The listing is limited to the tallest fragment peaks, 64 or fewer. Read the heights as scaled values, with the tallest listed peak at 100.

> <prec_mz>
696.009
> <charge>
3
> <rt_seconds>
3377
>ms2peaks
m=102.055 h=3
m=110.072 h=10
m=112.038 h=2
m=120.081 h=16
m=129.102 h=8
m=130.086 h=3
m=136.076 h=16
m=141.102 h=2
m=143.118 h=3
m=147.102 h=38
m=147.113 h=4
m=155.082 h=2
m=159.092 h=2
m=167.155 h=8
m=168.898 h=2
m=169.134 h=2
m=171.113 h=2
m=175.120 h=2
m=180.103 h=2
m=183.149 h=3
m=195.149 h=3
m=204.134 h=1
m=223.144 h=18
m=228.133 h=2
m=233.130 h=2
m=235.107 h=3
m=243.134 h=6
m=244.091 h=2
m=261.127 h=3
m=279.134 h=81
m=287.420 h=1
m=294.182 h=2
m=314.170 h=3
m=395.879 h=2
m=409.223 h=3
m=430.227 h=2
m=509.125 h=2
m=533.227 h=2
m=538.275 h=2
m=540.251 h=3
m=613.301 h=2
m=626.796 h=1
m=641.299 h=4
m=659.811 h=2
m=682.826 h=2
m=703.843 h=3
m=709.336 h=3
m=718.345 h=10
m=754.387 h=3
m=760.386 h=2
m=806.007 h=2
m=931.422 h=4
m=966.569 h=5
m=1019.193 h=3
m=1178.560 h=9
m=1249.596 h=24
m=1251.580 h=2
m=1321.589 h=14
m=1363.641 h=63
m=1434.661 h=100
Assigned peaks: b14 1434.661 | y2 279.134 | b13 1363.641 | b12 1249.596 | immonium Y 136.076 | immonium F 120.081 | immonium H 110.072 | b11 1178.560 | b6 641.299 | b14-NH3++ 709.336 | b7 754.387 | a2 143.118 | immonium E 102.055 | internal-IM[Oxidation] 261.127 | internal-IM[Oxidation]-CO 233.130 | b2 171.113 | internal-GGE 244.091 | b3 228.133
Shortlist: {"IGGEFHLTHGEANAIM[Oxidation]LPY": "confident, 99%"}
PTMs: oxidation on M16 | Theoretical neutral mass: 2084.9990 Da | Intensity explained: 65% | Measured neutral mass: 2085.005 Da | Termini: one end was not made by the enzyme | Order taken from the database: I1-G2, E4-H6, T8-E11, I15-L17, P18-Y19

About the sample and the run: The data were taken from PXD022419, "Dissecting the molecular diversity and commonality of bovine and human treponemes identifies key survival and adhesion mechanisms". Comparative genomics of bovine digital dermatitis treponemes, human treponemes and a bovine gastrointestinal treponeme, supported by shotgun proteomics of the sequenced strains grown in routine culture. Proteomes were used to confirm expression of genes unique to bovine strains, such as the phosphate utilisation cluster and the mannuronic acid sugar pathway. Recorded for this sample: organism: Treponema pedis; material: cell pellet. Proteins were proteolysed with trypsin. The mass spectrometer used for acquisition was Q Exactive.